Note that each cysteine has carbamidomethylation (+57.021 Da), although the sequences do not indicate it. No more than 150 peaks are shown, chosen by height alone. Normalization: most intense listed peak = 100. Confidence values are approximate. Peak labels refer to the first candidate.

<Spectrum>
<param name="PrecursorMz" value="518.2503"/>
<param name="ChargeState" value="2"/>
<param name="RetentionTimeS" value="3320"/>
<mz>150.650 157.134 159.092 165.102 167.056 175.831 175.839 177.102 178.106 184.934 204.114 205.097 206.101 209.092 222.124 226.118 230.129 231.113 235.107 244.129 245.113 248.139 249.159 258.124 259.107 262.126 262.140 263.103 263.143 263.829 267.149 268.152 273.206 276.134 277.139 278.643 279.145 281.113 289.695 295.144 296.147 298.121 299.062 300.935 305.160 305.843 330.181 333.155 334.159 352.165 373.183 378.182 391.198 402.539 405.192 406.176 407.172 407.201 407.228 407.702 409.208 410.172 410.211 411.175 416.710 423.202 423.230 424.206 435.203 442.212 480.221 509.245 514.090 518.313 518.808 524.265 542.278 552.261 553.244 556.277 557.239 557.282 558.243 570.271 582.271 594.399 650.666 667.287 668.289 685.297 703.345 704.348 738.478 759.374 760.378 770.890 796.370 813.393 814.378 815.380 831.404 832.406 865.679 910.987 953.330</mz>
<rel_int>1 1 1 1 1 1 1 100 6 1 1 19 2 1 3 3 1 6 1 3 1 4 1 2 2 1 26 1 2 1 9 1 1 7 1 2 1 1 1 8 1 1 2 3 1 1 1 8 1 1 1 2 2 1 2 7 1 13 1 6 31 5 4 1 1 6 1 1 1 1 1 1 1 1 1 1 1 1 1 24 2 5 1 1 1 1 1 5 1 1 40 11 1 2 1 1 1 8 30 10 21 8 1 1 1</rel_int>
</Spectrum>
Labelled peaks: {"262.140": "y2 +DK", "409.208": "y3 +F", "556.277": "y4 +F", "278.643": "y4++", "703.345": "y5 +F", "831.404": "y6 +Q", "205.097": "b2 +GF", "333.155": "b3 +Q", "480.221": "b4 +F", "244.129": "y2-H2O", "245.113": "y2-NH3", "391.198": "y3-H2O", "813.393": "y6-H2O", "814.378": "y6-NH3", "407.201": "y6-H2O++", "177.102": "a2", "305.160": "a3", "509.245": "p-H2O++", "235.107": "int FD-CO", "248.139": "int FQ-CO", "263.103": "int FD", "267.149": "int FF-CO", "276.134": "int FQ", "295.144": "int FF", "410.172": "int FFD", "423.202": "int FQF", "442.212": "int FFF", "557.239": "int FFFD", "570.271": "int FQFF", "178.106": "a2 isotope", "206.101": "b2 isotope", "263.143": "y2 isotope", "268.152": "int FF-CO isotope", "277.139": "int FQ isotope", "279.145": "y4++ isotope", "296.147": "int FF isotope", "334.159": "b3 isotope", "407.702": "y6-H2O++ isotope", "410.211": "y3 isotope", "411.175": "int FFD isotope", "424.206": "int FQF isotope", "557.282": "y4 isotope", "558.243": "int FFFD isotope", "704.348": "y5 isotope", "815.380": "y6-NH3 isotope", "832.406": "y6 isotope"}
Call: GFQFFFDK
Probability correct: 0.99
Elemental formula: C53H66N10O12
Explained intensity: 86%
Backbone bonds with an ion: 5 of 7
Order not fixed by the main ion series: G1-F2, D7-K8

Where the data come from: Recorded for this sample: organism: Botrytis cinerea; strain: B05.10; material: mycelium; genotype: wild type; medium: YEPD; extract: anti-lactyllysine enriched tryptic peptides. Enzymatic digestion was performed using trypsin. Fragmentation: HCD; instrument: Q Exactive HF.